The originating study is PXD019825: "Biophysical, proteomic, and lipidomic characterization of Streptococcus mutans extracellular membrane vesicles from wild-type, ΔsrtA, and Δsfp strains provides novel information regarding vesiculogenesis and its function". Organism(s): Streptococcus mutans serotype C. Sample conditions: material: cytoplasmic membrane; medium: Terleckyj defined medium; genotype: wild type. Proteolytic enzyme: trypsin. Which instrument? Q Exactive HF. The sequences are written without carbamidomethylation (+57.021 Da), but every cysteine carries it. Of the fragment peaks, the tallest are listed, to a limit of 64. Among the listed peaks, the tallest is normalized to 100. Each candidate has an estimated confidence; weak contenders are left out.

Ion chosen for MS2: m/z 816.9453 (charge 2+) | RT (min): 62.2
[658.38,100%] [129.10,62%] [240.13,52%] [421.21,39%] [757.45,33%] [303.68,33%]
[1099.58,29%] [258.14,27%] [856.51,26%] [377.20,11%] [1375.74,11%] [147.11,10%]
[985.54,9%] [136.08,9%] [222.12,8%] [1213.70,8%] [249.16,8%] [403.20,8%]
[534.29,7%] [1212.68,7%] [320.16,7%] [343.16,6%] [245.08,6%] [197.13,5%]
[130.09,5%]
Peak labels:
147.11  y1
377.20  y3
658.38  y6
757.45  y7
856.51  y8
985.54  y9
1099.58  y10
1212.68  y11
1375.74  y12
258.14  b2
421.21  b3
534.29  b4
129.10  y1-H2O
130.09  y1-NH3
240.13  b2-H2O
403.20  b3-H2O
197.13  int VP
343.16  int NEV
136.08  imm Y
Candidates, best first:
1. EKYLNEVVPALTEK, probability 0.99
Formula: C74H121N17O24 | Calculated mass: 1631.8770 Da | Precursor mass error: -0.6 ppm | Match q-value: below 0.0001 | Precursor neutral mass: 1631.876 Da